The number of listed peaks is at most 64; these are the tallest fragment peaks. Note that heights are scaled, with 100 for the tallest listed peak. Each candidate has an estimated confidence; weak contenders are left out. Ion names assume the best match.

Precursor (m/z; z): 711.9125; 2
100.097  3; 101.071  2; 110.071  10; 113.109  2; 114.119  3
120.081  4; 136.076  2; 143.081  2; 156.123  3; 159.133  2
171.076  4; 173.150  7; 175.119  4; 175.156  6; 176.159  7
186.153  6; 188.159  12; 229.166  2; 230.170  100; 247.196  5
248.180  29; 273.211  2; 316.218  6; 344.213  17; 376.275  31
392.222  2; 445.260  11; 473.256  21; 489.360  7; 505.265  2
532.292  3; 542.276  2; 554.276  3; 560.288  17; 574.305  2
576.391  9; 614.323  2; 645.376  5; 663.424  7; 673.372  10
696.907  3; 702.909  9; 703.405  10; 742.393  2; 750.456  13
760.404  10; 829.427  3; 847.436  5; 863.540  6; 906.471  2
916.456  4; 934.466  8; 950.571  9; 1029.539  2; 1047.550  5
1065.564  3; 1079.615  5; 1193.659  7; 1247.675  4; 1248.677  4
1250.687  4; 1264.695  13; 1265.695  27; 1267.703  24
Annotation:
376.275	y1+ +K(tmt)
489.360	y2+ +L
576.391	y3+ +S
663.424	y4+ +S
750.456	y5+ +S
863.540	y6+ +L
950.571	y7+ +S
1079.615	y8+ +E
344.213	b1+ +(tmt)-N
473.256	b2+ +E
560.288	b3+ +S
673.372	b4+ +L
760.404	b5+ +S
847.436	b6+ +S
934.466	b7+ +S
1047.550	b8+ +L
542.276	b3-H2O+
742.393	b5-H2O+
829.427	b6-H2O+
916.456	b7-H2O+
1029.539	b8-H2O+
316.218	a1+
445.260	a2+
532.292	a3+
645.376	a4+
906.471	a7+
702.909	precursor-H2O++
703.405	precursor-NH3++
230.170	tag ion
Likeliest peptide: (tmt)-NESLSSSLK(tmt) (near certain)
Modifications: a TMT 6/10/11-plex tag on the N-terminus and a TMT 6/10/11-plex tag on K9; Calculated mass: 1421.8132 Da; Mass error: -1.9 ppm; Share of listed intensity explained: 62%; Bonds covered: 8 of 8; Species: Oreochromis niloticus; Neutral mass: 1421.810 Da; Residues whose order the peaks leave open: none

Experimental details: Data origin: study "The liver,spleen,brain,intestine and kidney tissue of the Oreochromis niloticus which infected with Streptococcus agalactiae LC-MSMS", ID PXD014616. Sample origin: Oreochromis niloticus niloticus. Experimental condition: fraction: 10. The protease used was trypsin. Measured on Q Exactive (HCD).